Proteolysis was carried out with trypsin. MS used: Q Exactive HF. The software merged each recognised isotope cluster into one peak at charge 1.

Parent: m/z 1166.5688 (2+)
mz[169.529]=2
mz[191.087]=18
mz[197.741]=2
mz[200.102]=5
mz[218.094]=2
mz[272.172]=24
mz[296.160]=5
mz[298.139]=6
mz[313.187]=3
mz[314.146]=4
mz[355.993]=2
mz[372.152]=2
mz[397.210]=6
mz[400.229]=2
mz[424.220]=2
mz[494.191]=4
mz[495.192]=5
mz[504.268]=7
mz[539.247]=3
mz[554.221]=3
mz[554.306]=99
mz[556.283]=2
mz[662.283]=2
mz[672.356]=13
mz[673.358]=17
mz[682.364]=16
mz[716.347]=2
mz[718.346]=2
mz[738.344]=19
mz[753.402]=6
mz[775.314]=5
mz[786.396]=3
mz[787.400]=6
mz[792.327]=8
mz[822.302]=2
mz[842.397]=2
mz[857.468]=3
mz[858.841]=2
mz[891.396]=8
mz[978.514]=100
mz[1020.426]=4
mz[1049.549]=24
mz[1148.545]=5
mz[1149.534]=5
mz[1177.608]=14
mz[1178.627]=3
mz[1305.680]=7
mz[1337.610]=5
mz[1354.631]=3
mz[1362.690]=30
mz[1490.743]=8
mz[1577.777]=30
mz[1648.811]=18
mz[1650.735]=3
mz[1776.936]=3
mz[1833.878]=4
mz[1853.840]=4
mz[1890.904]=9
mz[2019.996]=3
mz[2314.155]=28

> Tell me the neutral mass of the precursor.
2331.123 Da; that is (m/z − 1.00728) times 2.

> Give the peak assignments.
200.10: b2; 272.17: y2; 296.16: b3-NH3; 313.19: b3; 314.15: int(QGQ); 372.15: int(EGGQ); 400.23: y3; 424.22: b4-H2O; 539.25: b6-NH3; 554.31: y5; 682.36: y6; 738.34: b8-NH3; 753.40: y7; 842.40: b9; 978.51: y9; 1049.55: y10; 1177.61: y11; 1305.68: y12; 1337.61: b14-NH3; 1354.63: b14; 1362.69: y13; 1490.74: y14; 1577.78: y15; 1648.81: y16; 1833.88: y18; 1890.90: y19

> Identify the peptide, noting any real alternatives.
1) QAIEGGQASQGQQAPQAQPGQPR - secure

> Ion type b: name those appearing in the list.
b2, b3, b9 and b14.

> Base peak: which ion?
At m/z 978.514: y9, corresponding to the last 9 residues (PQAQPGQPR), charge 1+.